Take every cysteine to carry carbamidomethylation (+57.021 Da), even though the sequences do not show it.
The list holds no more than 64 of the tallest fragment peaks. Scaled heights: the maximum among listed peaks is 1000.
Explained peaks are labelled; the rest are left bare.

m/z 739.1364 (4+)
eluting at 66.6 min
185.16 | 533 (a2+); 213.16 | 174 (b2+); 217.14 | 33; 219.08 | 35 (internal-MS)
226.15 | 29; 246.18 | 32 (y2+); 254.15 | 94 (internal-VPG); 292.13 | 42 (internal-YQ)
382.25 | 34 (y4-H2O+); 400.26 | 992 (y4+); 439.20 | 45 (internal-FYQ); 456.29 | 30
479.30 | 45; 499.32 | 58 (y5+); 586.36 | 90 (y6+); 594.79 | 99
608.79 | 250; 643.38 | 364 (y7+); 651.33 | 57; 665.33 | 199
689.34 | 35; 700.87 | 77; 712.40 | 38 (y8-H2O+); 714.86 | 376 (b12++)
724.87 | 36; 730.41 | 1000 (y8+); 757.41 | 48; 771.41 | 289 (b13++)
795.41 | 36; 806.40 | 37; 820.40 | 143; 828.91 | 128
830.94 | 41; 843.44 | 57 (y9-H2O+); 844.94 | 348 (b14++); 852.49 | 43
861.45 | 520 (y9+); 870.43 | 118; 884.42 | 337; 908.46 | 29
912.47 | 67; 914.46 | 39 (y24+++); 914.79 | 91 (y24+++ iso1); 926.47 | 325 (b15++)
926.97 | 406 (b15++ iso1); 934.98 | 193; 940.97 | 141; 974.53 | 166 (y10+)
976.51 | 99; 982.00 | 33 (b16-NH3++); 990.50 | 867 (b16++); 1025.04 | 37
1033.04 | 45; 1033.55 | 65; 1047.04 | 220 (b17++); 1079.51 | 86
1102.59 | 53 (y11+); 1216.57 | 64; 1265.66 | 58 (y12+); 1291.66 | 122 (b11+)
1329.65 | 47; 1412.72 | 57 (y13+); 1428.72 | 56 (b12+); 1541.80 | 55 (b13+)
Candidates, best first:
- VISQQSLERSYHIFYQIMSGSVPGVK - 0.99
Modified residues: none
Molecular formula: C133H209N35O39S
Precursor error: -0.1 ppm
Matched intensity: 74%
Bonds covered: 14 of 25
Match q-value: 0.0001
Precursor neutral mass: 2952.516 Da
Residues whose order the peaks leave open: V1-I2, S3-Y11, P23-G24, V25-K26

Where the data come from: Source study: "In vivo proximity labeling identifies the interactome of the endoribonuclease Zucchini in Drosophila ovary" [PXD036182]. Sample source (organism): Drosophila melanogaster. The sample: material: ovary; genotype: transgenic Zucchini-TurboID; treatment: bait: Zucchini-TurboID; extract: streptavidin-enriched biotinylated peptides. Protein digestion was performed with trypsin. Instrument used: Orbitrap Eclipse. Fragmentation used: HCD.